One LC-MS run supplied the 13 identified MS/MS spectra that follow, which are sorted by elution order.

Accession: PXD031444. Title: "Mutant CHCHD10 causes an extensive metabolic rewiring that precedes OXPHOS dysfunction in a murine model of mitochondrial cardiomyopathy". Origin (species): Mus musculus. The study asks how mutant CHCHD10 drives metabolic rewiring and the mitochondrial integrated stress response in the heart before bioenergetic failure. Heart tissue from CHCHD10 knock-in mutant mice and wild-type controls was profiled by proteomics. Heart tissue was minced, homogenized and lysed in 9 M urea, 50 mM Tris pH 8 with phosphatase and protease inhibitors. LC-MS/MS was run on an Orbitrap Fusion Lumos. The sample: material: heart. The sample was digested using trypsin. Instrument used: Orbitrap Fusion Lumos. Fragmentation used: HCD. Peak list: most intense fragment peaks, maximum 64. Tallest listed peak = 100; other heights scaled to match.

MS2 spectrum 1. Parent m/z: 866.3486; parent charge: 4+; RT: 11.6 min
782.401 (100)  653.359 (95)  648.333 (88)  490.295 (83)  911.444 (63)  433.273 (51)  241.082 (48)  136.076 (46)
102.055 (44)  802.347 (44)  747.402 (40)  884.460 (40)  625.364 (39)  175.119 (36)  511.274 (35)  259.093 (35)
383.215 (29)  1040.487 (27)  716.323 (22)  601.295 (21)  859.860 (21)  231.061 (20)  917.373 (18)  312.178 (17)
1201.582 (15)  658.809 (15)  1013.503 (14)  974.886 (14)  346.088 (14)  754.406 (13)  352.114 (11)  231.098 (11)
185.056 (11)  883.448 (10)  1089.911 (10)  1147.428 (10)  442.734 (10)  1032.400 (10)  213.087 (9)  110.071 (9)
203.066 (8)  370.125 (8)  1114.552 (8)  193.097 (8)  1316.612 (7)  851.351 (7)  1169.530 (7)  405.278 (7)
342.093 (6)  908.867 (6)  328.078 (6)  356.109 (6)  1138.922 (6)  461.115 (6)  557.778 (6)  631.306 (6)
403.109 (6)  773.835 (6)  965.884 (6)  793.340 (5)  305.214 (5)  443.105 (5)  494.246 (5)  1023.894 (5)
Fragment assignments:
175.119: y1
312.178: y2
383.215: y3
511.274: y4
648.333: y5
747.402: y6
884.460: y7
442.734: y7²⁺
1013.503: y8
1114.552: y9
557.778: y9²⁺
1201.582: y10
601.295: y10²⁺
1316.612: y11
658.809: y11²⁺
716.323: y12²⁺
773.835: y13²⁺
802.347: y14²⁺
859.860: y15²⁺
917.373: y16²⁺
974.886: y17²⁺
1032.400: y18²⁺
1089.911: y19²⁺
1147.428: y20²⁺
433.273: b1
490.295: b2
653.359: b3
782.401: b4
911.444: b5
1040.487: b6
1169.530: b7
494.246: y4-NH3
631.306: y5-NH3
793.340: y14-H2O²⁺
851.351: y15-NH3²⁺
908.867: y16-NH3²⁺
965.884: y17-H2O²⁺
1023.894: y18-NH3²⁺
1138.922: y20-NH3²⁺
405.278: a1
625.364: a3
754.406: a4
883.448: a5
185.056: int(DS-H2O)
203.066: int(DS)
213.087: int(TE-H2O)
231.061: int(DD)
231.098: int(TE)
241.082: int(EE-H2O)
259.093: int(EE)
346.088: int(DDD)
403.109: int(DDDG)
461.115: int(DDDD)
102.055: immonium E
110.071: immonium H
136.076: immonium Y
305.214: intact tag
Possible peptides: {"[TMTpro]-QGYEEEEDDDDDDGDDDSTEHVHQAHR": "secure, 99%"}

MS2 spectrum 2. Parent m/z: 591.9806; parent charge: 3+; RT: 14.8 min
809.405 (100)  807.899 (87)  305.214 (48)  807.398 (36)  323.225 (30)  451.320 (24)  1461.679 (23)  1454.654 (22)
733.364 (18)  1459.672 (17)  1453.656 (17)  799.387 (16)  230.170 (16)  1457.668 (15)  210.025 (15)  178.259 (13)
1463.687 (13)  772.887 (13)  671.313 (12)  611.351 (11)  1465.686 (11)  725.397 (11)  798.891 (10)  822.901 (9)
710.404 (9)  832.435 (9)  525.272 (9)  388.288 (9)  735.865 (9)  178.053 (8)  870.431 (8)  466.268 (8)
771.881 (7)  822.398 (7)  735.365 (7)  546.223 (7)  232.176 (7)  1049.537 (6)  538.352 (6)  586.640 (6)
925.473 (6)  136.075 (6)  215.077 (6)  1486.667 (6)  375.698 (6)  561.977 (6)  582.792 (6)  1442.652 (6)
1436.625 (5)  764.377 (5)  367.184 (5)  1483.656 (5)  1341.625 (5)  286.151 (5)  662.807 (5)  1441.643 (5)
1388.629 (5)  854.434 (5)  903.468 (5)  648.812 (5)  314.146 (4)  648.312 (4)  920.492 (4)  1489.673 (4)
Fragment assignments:
451.320: y1
611.351: y2
725.397: y3
854.434: y4
925.473: y5
375.698: b3²⁺
920.492: b5
1049.537: b6
525.272: b6²⁺
733.364: b3-NH3
367.184: b3-NH3²⁺
832.435: b4-NH3
903.468: b5-NH3
305.214: intact tag
Possible peptides: {"[TMTpro]-C[Carbamidomethyl]REVAENC[Carbamidomethyl]K[TMTpro]": "probable, 90%"}

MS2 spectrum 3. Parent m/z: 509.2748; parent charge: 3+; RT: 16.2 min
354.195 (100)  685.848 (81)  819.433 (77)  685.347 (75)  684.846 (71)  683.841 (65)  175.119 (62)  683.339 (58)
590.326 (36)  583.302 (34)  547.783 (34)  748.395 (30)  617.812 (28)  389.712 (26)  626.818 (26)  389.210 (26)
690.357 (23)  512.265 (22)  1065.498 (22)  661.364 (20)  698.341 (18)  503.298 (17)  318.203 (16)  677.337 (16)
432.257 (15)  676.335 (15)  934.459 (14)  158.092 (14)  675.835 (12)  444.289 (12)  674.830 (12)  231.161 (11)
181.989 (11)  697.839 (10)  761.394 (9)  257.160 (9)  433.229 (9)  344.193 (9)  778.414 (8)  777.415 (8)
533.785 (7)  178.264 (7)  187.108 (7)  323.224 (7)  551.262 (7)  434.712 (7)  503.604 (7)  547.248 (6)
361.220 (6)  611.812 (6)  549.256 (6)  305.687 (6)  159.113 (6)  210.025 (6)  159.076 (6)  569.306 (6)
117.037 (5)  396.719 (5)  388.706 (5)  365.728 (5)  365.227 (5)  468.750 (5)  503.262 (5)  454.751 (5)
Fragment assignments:
175.119: y1
361.220: y3
432.257: y4
503.298: y5
590.326: y6
661.364: y7
748.395: y8
819.433: y9
934.459: y10
1065.498: y11
231.161: b1²⁺
354.195: b3²⁺
778.414: b4
389.712: b4²⁺
433.229: b5²⁺
468.750: b6²⁺
512.265: b7²⁺
547.783: b8²⁺
583.302: b9²⁺
626.818: b10²⁺
158.092: y1-NH3
257.160: y2-NH3
344.193: y3-NH3
690.357: b3-NH3
761.394: b4-NH3
617.812: b10-H2O²⁺
159.076: int(AS)
159.113: int(SV-CO)
187.108: int(SV)
Possible peptides: {"[TMTpro]-RMDASASAASVR": "secure, 99%"}

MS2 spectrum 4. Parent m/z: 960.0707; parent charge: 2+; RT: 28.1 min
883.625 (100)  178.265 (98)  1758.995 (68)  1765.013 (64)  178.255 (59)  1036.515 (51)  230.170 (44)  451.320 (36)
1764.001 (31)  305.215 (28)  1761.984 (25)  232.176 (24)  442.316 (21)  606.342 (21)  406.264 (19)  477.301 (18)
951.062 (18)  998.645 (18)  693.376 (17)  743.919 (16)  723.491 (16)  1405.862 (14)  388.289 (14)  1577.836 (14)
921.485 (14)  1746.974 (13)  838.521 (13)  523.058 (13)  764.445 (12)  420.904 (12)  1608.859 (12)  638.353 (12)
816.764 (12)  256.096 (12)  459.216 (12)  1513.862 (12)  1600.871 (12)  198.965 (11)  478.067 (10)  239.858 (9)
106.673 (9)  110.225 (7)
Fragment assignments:
451.320: y1
883.625: y2
998.645: y3
1513.862: y8
406.264: b1
477.301: b2
606.342: b3
693.376: b4
921.485: b6
1036.515: b7
951.062: precursor-H2O²⁺
305.215: intact tag
Possible peptides: {"[TMTpro]-TAESVEDK[TMTpro]K[TMTpro]": "secure, 99%"}

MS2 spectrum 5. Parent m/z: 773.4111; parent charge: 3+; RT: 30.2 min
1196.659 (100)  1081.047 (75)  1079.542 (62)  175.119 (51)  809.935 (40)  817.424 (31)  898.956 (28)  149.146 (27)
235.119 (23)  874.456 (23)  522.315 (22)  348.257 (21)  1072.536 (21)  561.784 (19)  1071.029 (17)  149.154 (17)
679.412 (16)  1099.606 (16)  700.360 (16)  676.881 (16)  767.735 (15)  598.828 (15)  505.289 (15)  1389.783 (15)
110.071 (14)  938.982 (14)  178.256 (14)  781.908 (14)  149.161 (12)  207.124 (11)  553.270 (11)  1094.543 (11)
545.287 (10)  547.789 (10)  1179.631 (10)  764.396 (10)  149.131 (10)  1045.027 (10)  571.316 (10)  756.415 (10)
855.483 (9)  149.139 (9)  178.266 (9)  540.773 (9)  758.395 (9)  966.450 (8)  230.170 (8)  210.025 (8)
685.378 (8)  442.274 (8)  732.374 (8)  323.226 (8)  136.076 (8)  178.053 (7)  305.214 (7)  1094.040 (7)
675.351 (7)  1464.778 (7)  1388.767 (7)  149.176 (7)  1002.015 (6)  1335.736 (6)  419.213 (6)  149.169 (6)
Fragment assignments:
175.119: y1
522.315: y4
685.378: y5
756.415: y6
855.483: y7
1099.606: y9
1196.659: y10
598.828: y10²⁺
676.881: y11²⁺
809.935: y13²⁺
874.456: y14²⁺
938.982: y15²⁺
442.274: b1
571.316: b2
700.360: b3
419.213: b4²⁺
561.784: b6²⁺
732.374: b9²⁺
781.908: b10²⁺
817.424: b11²⁺
898.956: b12²⁺
505.289: y4-NH3
1179.631: y10-NH3
1335.736: y11-NH3
1464.778: y12-NH3
553.270: b6-NH3²⁺
767.735: precursor-NH3³⁺
207.124: int(PH-CO)
235.119: int(PH)
675.351: int(PPFVAY)
110.071: immonium H
136.076: immonium Y
305.214: intact tag
Possible peptides: {"[TMTpro]-HEEHERPPFVAYPHLR": "secure, 99%"}

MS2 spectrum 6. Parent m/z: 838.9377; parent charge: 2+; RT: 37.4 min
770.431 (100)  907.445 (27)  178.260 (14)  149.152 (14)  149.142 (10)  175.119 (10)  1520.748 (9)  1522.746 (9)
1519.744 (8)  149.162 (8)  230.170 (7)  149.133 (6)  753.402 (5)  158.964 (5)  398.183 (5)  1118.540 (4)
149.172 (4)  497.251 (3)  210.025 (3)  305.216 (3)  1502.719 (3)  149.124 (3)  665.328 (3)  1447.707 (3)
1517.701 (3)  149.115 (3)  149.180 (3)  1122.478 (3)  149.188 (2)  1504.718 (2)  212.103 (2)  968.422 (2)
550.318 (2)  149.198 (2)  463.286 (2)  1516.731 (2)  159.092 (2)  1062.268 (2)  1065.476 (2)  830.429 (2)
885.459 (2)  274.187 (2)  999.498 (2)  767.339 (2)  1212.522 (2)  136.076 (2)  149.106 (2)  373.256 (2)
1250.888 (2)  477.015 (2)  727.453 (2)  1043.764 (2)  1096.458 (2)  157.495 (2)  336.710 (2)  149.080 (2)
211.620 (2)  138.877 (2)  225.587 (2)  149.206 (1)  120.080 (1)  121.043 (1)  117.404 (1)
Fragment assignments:
175.119: y1
274.187: y2
373.256: y3
770.431: y6
885.459: y7
999.498: y8
463.286: b2
550.318: b3
907.445: b6
1118.540: b8
753.402: y6-NH3
830.429: precursor-NH3²⁺
212.103: int(PN)
398.183: int(PNW)
497.251: int(PNWV)
159.092: immonium W
305.216: intact tag
Possible peptides: {"[TMTpro]-GTSQNDPNWVVR": "secure, 99%"}

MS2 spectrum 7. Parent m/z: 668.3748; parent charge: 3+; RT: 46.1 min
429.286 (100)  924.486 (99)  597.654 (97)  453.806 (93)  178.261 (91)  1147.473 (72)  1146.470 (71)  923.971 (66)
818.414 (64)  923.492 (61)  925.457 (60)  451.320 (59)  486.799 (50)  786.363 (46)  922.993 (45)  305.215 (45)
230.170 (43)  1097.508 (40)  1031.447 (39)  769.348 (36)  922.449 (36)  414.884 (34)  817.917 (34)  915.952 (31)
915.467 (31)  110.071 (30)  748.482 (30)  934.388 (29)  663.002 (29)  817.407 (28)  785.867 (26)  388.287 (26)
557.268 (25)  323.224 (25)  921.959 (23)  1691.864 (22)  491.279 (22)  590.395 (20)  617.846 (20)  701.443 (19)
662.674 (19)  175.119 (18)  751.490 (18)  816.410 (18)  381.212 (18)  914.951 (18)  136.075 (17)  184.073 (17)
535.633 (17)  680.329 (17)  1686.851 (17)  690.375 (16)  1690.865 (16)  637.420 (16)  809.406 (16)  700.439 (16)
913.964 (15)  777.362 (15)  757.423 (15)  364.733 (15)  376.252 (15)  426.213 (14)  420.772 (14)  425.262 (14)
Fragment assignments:
451.320: y1
637.420: y3
453.806: y5²⁺
376.252: b1
491.279: b2
690.375: b4
1097.508: b7
136.075: immonium Y
305.215: intact tag
Possible peptides: {"[TMTpro]-ADQAYEDIRVSK[TMTpro]": "probable, 90%"}

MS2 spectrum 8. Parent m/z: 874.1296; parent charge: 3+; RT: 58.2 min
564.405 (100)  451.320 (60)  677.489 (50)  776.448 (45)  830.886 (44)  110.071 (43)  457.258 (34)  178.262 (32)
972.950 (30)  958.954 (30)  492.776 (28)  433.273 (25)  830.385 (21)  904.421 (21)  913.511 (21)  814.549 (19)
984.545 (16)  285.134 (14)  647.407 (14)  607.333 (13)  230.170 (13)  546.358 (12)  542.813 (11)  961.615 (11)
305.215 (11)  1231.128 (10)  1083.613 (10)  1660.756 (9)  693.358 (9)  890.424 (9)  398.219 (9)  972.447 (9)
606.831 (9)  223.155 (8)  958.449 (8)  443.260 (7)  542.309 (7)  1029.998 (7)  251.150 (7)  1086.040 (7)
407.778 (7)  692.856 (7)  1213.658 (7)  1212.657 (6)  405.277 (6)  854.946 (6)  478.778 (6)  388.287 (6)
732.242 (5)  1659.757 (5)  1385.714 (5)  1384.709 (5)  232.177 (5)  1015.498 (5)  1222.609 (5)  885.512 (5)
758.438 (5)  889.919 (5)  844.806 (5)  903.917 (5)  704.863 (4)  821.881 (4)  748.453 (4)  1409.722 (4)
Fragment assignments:
451.320: y1
564.405: y2
677.489: y3
814.549: y4
407.778: y4²⁺
961.615: y5
704.863: y9²⁺
433.273: b1
546.358: b2
647.407: b3
776.448: b4
913.511: b5
457.258: b5²⁺
984.545: b6
492.776: b6²⁺
1083.613: b7
542.309: b7²⁺
1212.657: b8
606.831: b8²⁺
1384.709: b10
692.856: b10²⁺
1659.757: b12
830.385: b12²⁺
903.917: b13²⁺
972.447: b14²⁺
1086.040: y16-NH3²⁺
758.438: b4-H2O
405.277: a1
748.453: a4
885.512: a5
223.155: int(HI-CO)
251.150: int(HI)
285.134: int(FH)
398.219: int(FHI)
110.071: immonium H
305.215: intact tag
693.358: b10²⁺ M+1
1213.658: b8 M+1
1385.714: b10 M+1
1660.756: b12 M+1
Possible peptides: {"[TMTpro]-QLTEHAVEGDC[Carbamidomethyl]DFHILK[TMTpro]": "secure, 99%"}

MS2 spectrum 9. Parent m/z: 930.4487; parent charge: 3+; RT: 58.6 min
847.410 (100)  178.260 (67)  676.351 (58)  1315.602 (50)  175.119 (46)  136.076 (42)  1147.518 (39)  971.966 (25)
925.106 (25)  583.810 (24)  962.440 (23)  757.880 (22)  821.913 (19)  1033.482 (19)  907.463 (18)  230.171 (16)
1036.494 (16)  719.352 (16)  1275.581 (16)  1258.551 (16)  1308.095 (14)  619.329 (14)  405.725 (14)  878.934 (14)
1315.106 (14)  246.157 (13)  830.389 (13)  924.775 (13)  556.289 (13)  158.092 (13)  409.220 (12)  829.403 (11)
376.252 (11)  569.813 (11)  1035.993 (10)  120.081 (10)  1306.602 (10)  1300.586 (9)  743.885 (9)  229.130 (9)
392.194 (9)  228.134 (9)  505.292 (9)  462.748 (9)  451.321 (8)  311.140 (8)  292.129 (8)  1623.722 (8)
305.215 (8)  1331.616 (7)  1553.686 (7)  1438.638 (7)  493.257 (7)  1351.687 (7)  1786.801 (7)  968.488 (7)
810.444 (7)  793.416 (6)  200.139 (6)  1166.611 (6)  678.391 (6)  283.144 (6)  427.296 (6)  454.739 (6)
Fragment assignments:
175.119: y1
246.157: y2
409.220: y3
556.289: y4
719.352: y5
847.410: y6
962.440: y7
1033.482: y8
1147.518: y9
1275.581: y10
1438.638: y11
1623.722: y13
376.252: b1
810.444: b4
405.725: b4²⁺
462.748: b5²⁺
1166.611: b7
583.810: b7²⁺
619.329: b8²⁺
1351.687: b9
676.351: b9²⁺
757.880: b10²⁺
821.913: b11²⁺
878.934: b12²⁺
971.966: b14²⁺
1035.993: b15²⁺
158.092: y1-NH3
229.130: y2-NH3
392.194: y3-NH3
830.389: y6-NH3
1258.551: y10-NH3
678.391: b3-NH3
793.416: b4-NH3
907.463: b5-NH3
924.775: precursor-NH3³⁺
200.139: int(NL-CO)
228.134: int(NL)
283.144: int(YF-CO)
292.129: int(YQ)
311.140: int(YF)
120.081: immonium F
136.076: immonium Y
305.215: intact tag
925.106: precursor-NH3³⁺ M+1
1036.494: b15²⁺ M+1
Possible peptides: {"[TMTpro]-AYRDNLEANYQNADQYFYAR": "secure, 99%"}

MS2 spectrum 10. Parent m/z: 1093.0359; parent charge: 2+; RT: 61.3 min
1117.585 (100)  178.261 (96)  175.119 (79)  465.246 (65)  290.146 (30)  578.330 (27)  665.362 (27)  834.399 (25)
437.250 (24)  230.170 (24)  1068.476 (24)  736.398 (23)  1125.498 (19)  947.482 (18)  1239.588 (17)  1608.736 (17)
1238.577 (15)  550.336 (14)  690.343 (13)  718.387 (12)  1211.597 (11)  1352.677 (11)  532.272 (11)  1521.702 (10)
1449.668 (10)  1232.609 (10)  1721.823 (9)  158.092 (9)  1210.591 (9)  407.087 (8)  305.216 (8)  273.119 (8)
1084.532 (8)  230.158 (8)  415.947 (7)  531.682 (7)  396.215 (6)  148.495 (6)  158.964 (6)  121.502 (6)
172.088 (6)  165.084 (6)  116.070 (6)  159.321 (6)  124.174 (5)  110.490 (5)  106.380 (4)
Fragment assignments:
175.119: y1
290.146: y2
532.272: y4
690.343: y6
834.399: y8
947.482: y9
1117.585: y11
1232.609: y12
1449.668: y14
465.246: b1
578.330: b2
665.362: b3
736.398: b4
1068.476: b7
1125.498: b8
1238.577: b9
158.092: y1-NH3
273.119: y2-NH3
718.387: b4-H2O
437.250: a1
550.336: a2
1210.591: a9
305.216: intact tag
1211.597: a9 M+1
1239.588: b9 M+1
Possible peptides: {"[TMTpro]-C[Carbamidomethyl]LSAGC[Carbamidomethyl]DGILGSGTLEDR": "secure, 99%"}

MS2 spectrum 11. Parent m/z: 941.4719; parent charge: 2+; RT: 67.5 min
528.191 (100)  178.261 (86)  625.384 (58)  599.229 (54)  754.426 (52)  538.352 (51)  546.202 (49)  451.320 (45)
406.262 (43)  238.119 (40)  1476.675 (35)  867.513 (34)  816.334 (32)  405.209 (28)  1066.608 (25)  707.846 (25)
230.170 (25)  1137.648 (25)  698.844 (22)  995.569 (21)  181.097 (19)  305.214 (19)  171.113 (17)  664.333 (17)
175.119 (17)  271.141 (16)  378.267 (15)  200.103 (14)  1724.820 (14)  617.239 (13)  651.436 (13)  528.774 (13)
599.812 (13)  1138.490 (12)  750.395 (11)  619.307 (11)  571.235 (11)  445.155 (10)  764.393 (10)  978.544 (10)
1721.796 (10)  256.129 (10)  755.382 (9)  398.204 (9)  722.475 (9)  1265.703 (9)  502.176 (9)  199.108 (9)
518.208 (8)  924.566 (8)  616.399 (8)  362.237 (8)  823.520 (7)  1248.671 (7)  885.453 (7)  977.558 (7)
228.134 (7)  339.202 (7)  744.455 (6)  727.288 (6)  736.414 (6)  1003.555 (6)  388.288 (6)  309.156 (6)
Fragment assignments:
175.119: y1
405.209: y3
619.307: y5
1138.490: y9
1476.675: y12
406.262: b1
616.399: b3
744.455: b4
1003.555: b6
378.267: a1
305.214: intact tag
Possible peptides: {"[TMTpro]-TPLQC[Carbamidomethyl]VMEVDTER": "probable, 90%"}

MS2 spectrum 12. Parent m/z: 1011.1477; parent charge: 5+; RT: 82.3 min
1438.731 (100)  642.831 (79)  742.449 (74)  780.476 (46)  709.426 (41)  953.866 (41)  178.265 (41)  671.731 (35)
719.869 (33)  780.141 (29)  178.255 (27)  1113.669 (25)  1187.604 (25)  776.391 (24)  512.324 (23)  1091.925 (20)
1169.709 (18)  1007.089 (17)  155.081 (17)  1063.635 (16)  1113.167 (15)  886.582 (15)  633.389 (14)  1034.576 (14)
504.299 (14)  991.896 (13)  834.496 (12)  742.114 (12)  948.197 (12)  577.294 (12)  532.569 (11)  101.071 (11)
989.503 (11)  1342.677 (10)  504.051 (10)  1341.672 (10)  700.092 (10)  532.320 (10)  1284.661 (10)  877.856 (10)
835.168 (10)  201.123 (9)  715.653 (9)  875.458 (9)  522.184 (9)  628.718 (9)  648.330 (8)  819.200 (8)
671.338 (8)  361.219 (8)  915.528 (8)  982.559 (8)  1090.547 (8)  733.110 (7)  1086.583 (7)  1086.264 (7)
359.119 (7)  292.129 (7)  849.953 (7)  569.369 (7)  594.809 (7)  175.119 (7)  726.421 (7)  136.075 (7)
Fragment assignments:
175.119: y1
361.219: y3
577.294: y5
648.330: y6
776.391: y7
875.458: y8
989.503: y9
1090.547: y10
1187.604: y11
1284.661: y12
642.831: y12²⁺
1341.672: y13
671.338: y13²⁺
1438.731: y14
719.869: y14²⁺
886.582: b5
512.324: b6²⁺
633.389: b8²⁺
726.421: b10²⁺
628.718: b11³⁺
1007.089: b12²⁺
671.731: b12³⁺
1063.635: b13²⁺
709.426: b13³⁺
1113.167: b14²⁺
742.449: b14³⁺
1169.709: b15²⁺
780.141: b15³⁺
834.496: b16³⁺
915.528: b18³⁺
953.866: b19³⁺
1034.576: b21³⁺
1091.925: b23³⁺
155.081: int(PG)
292.129: int(YQ)
359.119: int(QDD)
522.184: int(YQDD)
101.071: immonium Q
136.075: immonium Y
780.476: b15³⁺ M+1
1113.669: b14²⁺ M+1
1342.677: y13 M+1
Possible peptides: {"[TMTpro]-RLQAIHLEGEK[TMTpro]EIVIYQDDLEGDVQIPGPPTNVQASEVSR": "secure, 99%"}

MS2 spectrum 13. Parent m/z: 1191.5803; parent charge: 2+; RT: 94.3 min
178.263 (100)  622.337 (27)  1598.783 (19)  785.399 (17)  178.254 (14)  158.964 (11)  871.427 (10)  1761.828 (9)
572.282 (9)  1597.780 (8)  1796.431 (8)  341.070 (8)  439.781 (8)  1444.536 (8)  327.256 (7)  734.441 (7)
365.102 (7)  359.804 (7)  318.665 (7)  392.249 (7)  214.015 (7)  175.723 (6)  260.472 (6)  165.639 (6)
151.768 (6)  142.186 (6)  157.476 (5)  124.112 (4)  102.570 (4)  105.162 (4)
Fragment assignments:
572.282: y4
871.427: y7
1597.780: y14
392.249: b1
622.337: b3
785.399: b4
Possible peptides: {"[TMTpro]-STEYPC[Carbamidomethyl]AGLVEGLEYSFR": "probable, 90%"}